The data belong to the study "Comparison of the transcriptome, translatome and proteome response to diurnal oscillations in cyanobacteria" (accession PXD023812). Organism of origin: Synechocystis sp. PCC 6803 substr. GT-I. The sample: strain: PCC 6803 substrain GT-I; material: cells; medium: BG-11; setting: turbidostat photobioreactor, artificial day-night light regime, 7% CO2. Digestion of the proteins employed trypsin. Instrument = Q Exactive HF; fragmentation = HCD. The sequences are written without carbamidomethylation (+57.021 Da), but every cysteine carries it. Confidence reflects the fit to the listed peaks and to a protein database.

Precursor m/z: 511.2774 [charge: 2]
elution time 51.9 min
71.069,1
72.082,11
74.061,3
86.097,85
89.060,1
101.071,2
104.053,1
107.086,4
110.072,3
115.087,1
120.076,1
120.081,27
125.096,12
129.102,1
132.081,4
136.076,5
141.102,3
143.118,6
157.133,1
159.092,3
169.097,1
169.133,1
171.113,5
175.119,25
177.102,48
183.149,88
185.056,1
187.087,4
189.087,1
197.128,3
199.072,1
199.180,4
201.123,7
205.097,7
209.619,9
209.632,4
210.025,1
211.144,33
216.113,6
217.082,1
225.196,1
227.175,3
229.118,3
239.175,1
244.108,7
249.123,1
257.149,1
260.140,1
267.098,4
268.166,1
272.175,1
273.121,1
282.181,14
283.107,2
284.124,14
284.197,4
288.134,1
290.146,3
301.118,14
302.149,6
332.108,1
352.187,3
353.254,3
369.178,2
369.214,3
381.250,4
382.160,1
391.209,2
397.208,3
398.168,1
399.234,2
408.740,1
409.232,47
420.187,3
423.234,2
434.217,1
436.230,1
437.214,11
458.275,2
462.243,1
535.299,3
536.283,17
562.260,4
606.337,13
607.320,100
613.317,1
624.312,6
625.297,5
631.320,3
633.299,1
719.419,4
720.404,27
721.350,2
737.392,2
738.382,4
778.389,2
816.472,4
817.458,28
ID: GFPIAVFN[Deamidated]R (confidence 99%)
Molecular formula: C49H72N12O12; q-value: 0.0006; Protein match: 6-phosphogluconate dehydrogenase, decarboxylating (gnd, P52208); Residues: 33-41
What each peak is: 72.082 [imm(V)], 86.097 [imm(L/I)], 120.081 [imm(F)], 143.118 [int. AV-CO], 171.113 [int. AV], 175.119 [y1], 177.102 [a2], 183.149 [int. PI-CO], 187.087 [b2-H2O], 205.097 [b2], 211.144 [int. PI], 273.121 [y2-NH3], 282.181 [int. PIA], 284.197 [int. IAV], 290.146 [y2], 302.149 [b3], 381.250 [int. PIAV], 409.232 [y7++], 420.187 [y3-NH3], 437.214 [y3], 536.283 [y4], 607.320 [y5], 720.404 [y6], 817.458 [y7]